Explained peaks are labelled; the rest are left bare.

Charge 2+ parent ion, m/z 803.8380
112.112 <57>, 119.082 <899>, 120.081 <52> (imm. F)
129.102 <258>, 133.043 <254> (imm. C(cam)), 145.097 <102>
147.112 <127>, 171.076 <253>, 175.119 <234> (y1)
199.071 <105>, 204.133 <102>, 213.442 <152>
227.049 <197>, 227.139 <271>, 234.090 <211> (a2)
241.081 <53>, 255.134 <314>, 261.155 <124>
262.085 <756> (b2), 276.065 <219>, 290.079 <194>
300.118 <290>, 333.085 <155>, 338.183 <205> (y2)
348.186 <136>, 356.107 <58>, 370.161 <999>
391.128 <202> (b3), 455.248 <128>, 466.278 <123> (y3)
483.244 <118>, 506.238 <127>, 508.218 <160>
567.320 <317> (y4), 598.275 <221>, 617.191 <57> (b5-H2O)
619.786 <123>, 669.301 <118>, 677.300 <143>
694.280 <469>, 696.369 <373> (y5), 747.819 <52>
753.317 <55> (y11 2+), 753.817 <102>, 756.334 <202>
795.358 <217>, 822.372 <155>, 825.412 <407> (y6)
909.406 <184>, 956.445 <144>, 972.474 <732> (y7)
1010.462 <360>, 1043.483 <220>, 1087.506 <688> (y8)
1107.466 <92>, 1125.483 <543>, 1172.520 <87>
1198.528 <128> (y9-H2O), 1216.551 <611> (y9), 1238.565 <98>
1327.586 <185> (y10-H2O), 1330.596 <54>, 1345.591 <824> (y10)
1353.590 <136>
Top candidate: TC(+57.02)EEDFEETKYR
Confidence in the match: 0.99
Formula: C67H99N17O27S
Calculated monoisotopic mass: 1605.6617 Da
Bonds covered: 11 of 11
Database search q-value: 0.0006
Protein match: Uncharacterized protein (DPMN_121836, A0A9D4GNJ1)
Protein positions: 345-356
Organism: Dreissena polymorpha
Measured neutral mass: 1605.661 Da
Cleavage: one end was not made by the enzyme
Stretches of unproven order: none

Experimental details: Biological source: Dreissena polymorpha. The digestion used trypsin. The instrument was Q Exactive HF.